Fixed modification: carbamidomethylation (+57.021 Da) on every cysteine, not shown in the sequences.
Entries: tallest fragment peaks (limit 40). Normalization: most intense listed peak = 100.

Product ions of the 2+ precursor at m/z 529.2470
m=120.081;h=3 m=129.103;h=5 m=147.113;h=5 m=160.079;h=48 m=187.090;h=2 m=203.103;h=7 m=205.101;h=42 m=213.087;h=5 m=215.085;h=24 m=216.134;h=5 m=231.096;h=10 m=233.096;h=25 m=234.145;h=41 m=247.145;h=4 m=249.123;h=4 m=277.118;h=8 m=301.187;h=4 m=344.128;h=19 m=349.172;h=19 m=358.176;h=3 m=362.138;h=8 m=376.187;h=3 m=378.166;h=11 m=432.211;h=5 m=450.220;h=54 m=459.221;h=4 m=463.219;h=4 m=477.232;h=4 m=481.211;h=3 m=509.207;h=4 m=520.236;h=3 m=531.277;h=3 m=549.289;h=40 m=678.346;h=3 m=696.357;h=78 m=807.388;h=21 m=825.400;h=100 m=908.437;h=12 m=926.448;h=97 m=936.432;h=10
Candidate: MTEFVTDSK, very high
Formula: C45H72N10O17S
Calculated monoisotopic mass: 1056.4798 Da
Intensity explained: 91%
Cleavages seen: 8 of 8
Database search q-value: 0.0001
Taxon: Trichoplusia ni
Observed mass: 1056.479 Da
Order taken from the database: none
Fragment annotation: y7 825.400, y8 926.448, y6 696.357, y4 450.220, a2 205.101, y2 234.145, y5 549.289, b2 233.096, b2-H2O 215.085, y7-H2O 807.388, b3-H2O 344.128, y3 349.172, y8-H2O 908.437, int. TEF 378.166, int. TE 231.096, b3 362.138, int. EF 277.118, int. TE-CO 203.103, y4-H2O 432.211, y1-H2O 129.103, y2-H2O 216.134, y1 147.113, int. TE-H2O 213.087, int. FV 247.145, int. FVTD 463.219, int. EF-CO 249.123, int. TEFV 477.232, b4 509.207, int. EFV 376.187, y5-H2O 531.277, y6-H2O 678.346, int. EFV-H2O 358.176, a4 481.211, Imm-F 120.081

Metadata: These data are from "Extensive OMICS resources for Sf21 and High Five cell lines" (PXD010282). The study covers Spodoptera frugiperda and Trichoplusia ni. Sample conditions: strain: High Five; material: cells; extract: tryptic peptides, high pH reversed-phase prefractionated; method: MaxQuant Andromeda peak list, HCD FTMS. Proteins were proteolysed with trypsin. Peaks come from MaxQuant's processed lists, in which most multiply charged fragments are given as 1+.